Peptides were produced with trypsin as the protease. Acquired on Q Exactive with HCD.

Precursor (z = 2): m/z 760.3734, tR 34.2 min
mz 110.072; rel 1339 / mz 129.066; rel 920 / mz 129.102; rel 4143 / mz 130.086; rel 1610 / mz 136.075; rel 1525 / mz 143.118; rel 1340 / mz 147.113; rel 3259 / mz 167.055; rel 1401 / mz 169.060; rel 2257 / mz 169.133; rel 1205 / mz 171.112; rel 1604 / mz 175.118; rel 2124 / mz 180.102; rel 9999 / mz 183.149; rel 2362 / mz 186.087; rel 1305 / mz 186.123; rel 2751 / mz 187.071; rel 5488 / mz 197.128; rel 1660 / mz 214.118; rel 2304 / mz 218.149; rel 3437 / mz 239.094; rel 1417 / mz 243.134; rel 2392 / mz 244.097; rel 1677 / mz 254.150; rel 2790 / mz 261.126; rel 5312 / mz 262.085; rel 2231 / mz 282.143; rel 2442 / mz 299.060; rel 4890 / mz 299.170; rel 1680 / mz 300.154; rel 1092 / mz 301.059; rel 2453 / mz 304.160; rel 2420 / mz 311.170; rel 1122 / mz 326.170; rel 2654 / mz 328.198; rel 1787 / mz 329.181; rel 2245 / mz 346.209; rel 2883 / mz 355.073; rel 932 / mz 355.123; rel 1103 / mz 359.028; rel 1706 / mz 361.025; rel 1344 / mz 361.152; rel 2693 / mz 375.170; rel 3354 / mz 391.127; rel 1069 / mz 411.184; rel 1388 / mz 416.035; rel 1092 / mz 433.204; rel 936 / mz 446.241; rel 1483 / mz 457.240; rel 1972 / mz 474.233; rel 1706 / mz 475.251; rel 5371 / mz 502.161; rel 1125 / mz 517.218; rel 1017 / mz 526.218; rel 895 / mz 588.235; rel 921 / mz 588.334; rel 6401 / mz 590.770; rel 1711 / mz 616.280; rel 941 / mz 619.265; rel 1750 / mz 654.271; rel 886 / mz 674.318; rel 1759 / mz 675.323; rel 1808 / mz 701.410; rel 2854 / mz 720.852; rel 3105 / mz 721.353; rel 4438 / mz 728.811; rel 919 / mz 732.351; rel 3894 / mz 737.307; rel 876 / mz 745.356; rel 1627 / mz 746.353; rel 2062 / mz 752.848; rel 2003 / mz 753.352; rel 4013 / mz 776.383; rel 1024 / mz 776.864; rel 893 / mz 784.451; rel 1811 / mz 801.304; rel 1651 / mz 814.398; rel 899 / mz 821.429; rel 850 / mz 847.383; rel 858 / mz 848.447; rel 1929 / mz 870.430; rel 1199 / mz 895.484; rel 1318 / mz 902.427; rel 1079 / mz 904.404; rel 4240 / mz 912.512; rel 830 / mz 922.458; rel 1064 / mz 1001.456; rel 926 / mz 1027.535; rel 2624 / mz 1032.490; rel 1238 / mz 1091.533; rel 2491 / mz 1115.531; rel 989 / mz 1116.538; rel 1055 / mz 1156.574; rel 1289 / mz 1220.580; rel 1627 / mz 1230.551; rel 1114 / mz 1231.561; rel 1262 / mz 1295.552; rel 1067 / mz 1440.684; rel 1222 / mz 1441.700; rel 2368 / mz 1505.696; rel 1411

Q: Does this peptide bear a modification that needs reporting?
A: Yes, oxidation on M7.

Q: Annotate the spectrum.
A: [(147.113, "y1 +K"), (218.149, "y2 +A"), (346.209, "y3 +Q"), (475.251, "y4 +E"), (588.334, "y5 +L"), (701.410, "y6 +I"), (848.447, "y7 +M(ox)"), (1091.533, "y9 +DQ"), (1220.580, "y10 +E"), (187.071, "b2 +EG"), (300.154, "b3 +L"), (129.102, "y1-H2O"), (130.086, "y1-NH3"), (328.198, "y3-H2O"), (329.181, "y3-NH3"), (457.240, "y4-H2O"), (784.451, "y7-CH4SO"), (912.512, "y8-CH4SO"), (1027.535, "y9-CH4SO"), (169.060, "b2-H2O"), (282.143, "b3-H2O"), (411.184, "b4-H2O"), (526.218, "b5-H2O"), (654.271, "b6-H2O"), (801.304, "b7-H2O"), (391.127, "internal-DQM(ox)")]

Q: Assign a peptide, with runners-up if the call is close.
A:
1) EGLEDQM(ox)ILEQAK	0.99

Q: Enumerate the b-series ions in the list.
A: b2 and b3.

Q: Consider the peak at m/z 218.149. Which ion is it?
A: m/z 218.149 is assigned as y2, that is, the last 2 residues (AK), charge 1+.

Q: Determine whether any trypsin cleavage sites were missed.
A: Missed cleavages: none.